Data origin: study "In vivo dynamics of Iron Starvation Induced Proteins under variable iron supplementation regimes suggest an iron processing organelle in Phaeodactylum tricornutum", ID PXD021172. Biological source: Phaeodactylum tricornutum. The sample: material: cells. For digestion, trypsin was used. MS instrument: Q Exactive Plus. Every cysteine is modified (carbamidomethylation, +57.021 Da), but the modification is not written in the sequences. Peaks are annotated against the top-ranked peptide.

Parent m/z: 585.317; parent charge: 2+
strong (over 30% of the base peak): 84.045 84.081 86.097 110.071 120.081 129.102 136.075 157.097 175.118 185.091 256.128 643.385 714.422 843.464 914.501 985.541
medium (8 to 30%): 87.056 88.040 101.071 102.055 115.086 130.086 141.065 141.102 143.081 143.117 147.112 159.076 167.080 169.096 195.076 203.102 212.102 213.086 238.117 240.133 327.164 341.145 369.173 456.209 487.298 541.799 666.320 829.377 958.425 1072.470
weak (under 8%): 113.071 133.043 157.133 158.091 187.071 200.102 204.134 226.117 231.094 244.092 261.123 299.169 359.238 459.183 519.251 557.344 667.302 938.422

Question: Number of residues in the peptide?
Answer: 12 residues.

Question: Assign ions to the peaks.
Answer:
- 175.118: y1+
- 359.238: y3+
- 487.298: y4+
- 643.385: y6+
- 714.422: y7+
- 843.464: y8+
- 914.501: y9+
- 985.541: y10+
- 541.799: y11++
- 185.091: b2+
- 256.128: b3+
- 327.164: b4+
- 456.209: b5+
- 158.091: y1-NH3+
- 167.080: b2-H2O+
- 238.117: b3-H2O+
- 157.097: a2+
- 299.169: a4+
- 115.086: internal AA-CO
- 141.102: internal PA-CO
- 143.081: internal AA
- 169.096: internal PA
- 200.102: internal QA
- 240.133: internal PAA
- 369.173: internal PAAE
- 84.045: imm. E-H2O
- 86.097: imm. L/I
- 101.071: imm. Q
- 102.055: imm. E

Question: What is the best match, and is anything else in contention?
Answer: SPAAEAGVQAIR
Reliability: confident
Could also be: nothing close

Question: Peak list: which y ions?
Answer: y1, y3, y4, y6, y7, y8, y9, y10 and y11.

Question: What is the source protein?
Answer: Serine protease (PHATRDRAFT_49223, B7G9W1), residues 389 to 400.

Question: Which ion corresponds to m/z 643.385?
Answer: The signal at m/z 643.385 corresponds to y6+, namely the last 6 residues (GVQAIR), charge 1+.

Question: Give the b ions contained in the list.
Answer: b2, b3, b4 and b5.